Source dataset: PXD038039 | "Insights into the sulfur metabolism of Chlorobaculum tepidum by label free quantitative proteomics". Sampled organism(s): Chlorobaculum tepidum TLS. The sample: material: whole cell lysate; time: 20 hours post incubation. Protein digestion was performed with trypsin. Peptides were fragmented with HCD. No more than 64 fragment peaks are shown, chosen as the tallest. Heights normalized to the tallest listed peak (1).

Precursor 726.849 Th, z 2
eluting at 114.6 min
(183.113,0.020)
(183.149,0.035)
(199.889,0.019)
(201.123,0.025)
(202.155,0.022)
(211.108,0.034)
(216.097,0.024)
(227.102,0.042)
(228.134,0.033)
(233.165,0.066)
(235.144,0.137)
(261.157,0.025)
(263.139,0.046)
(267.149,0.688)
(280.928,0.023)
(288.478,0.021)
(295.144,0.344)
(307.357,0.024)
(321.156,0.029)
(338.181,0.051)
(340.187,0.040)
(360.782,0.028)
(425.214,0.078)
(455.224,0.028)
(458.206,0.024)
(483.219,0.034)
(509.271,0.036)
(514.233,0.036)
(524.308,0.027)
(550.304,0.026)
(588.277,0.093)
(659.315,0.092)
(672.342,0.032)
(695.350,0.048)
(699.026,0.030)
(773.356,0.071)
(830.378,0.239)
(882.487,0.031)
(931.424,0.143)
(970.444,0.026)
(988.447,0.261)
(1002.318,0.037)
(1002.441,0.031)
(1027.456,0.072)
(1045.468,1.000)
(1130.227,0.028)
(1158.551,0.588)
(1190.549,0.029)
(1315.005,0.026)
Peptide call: FFLGGTGNAYSYR (99%)
Elemental formula: C68H93N17O19
Explained intensity: 80%
Cleavages seen: 10 of 12
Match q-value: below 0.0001
Protein match: PNPLA domain-containing protein (CT1556, Q8KC70)
Position in protein: 749-761
Measured neutral mass: 1451.683 Da
Fragment assignments:
ion	m/z
y2	338.181
y3	425.214
y4	588.277
y5	659.315
y6	773.356
y7	830.378
y8	931.424
y9	988.447
y10	1045.468
y11	1158.551
b2	295.144
y2-NH3	321.156
y9-H2O	970.444
y10-H2O	1027.456
y10-H2O^2	514.233
a2	267.149
int. GGT	216.097
int. LGG	228.134
int. FL-CO	233.165
int. FL	261.157